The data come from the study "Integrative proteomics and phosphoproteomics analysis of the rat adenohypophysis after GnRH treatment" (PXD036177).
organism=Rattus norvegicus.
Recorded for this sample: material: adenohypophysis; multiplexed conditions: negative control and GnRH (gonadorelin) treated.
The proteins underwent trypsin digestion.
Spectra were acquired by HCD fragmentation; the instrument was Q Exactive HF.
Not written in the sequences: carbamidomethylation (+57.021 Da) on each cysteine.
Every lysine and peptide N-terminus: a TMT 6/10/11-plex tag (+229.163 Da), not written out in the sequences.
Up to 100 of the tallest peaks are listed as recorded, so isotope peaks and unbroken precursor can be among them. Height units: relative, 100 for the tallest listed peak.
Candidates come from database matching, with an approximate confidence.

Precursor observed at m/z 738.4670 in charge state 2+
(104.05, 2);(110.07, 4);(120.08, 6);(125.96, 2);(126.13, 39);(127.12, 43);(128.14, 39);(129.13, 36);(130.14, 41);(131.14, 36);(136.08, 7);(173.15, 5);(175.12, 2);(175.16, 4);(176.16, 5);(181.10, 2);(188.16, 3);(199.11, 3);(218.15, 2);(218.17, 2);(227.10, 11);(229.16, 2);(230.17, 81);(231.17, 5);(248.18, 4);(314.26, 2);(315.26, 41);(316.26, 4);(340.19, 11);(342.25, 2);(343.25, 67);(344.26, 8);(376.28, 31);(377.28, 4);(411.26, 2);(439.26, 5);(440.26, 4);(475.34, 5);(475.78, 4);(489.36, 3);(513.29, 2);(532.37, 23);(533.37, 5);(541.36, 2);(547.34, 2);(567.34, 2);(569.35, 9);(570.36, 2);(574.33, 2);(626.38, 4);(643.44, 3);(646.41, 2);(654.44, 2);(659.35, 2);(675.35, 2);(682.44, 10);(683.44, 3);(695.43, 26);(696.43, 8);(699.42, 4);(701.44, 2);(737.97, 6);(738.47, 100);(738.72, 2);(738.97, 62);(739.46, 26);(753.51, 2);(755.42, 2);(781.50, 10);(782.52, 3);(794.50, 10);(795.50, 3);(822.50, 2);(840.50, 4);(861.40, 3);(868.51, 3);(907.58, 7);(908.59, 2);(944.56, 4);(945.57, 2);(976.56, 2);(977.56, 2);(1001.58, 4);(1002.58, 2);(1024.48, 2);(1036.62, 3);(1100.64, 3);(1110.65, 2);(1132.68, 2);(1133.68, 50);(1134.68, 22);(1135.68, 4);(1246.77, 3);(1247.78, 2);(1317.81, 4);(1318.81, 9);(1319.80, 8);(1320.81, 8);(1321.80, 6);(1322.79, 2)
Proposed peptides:
* LPELVYGVK (prob. 0.99)
Modified residues: only the fixed ones | Molecular formula: C65[13C]8H120N12[15N]2O17 | Calculated mass: 1474.9165 Da | Precursor error: +2.0 ppm
Ion assignments: 738.47: parent++ | 230.17: intact tag | 343.25: b1+ | 738.97: parent++ iso1 | 1133.68: y8+ | 127.12: reporter ion | 315.26: a1+ | 130.14: reporter ion | 126.13: reporter ion | 128.14: reporter ion | 131.14: reporter ion | 129.13: reporter ion | 376.28: y1+ | 695.43: y4+ | 739.46: parent++ iso2 | 532.37: y3+ | 1134.68: y8+ iso1 | 340.19: internal PEL | 227.10: internal PE | 794.50: y5+ | 682.44: b4+ | 781.50: b5+ | 569.35: b3+ | 344.26: b1+ iso1 | 696.43: y4+ iso1 | 907.58: y6+ | 136.08: imm(Y) | 475.34: y2+ | 439.26: internal PELV | 533.37: y3+ iso1 | 231.17: intact tag iso1 | 316.26: a1+ iso1 | 1135.68: y8+ iso2 | 944.56: b6+ | 1001.58: b7+ | 377.28: y1+ iso1 | 795.50: y5+ iso1 | 683.44: b4+ iso1 | 199.11: internal PE-CO | 1036.62: y7+ | 541.36: a3+ | 654.44: a4+ | 945.57: b6+ iso1 | 908.59: y6+ iso1 | 753.51: a5+ | 567.34: y8++ | 1002.58: b7+ iso1